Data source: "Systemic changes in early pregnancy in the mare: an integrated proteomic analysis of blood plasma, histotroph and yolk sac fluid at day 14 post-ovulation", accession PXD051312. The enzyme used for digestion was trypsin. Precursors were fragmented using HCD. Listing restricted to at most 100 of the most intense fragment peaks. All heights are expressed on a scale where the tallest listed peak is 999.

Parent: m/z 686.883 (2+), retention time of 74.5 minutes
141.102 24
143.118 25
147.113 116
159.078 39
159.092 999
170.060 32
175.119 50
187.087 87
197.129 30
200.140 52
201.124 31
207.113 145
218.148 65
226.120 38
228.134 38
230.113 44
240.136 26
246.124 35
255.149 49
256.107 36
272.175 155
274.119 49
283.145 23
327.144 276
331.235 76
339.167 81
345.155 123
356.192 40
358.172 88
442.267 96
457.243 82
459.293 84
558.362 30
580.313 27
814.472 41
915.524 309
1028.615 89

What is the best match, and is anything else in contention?
ASWITQQVQLAK
Conf.: confident, 99%

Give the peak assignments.
147.113 is y1, 159.078 is b2, 159.092 is imm(W), 200.140 is y2-H2O, 201.124 is y2-NH3, 218.148 is y2, 228.134 is internal-QV, 230.113 is internal-TQ, 246.124 is internal-SW-CO, 256.107 is internal-SW-H2O, 274.119 is internal-SW, 327.144 is b3-H2O, 331.235 is y3, 345.155 is b3, 356.192 is internal-QQV, 358.172 is internal-TQQ, 442.267 is y4-NH3, 457.243 is internal-TQQV, 459.293 is y4, 558.362 is y5, 814.472 is y7, 915.524 is y8, 1028.615 is y9

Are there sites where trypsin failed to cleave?
The peptide contains none.

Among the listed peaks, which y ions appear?
y1, y2, y3, y4, y5, y7, y8 and y9.

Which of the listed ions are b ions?
b2 and b3.

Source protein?
Di-N-acetylchitobiase (CTBS, F6TSN2), residues 119 to 130.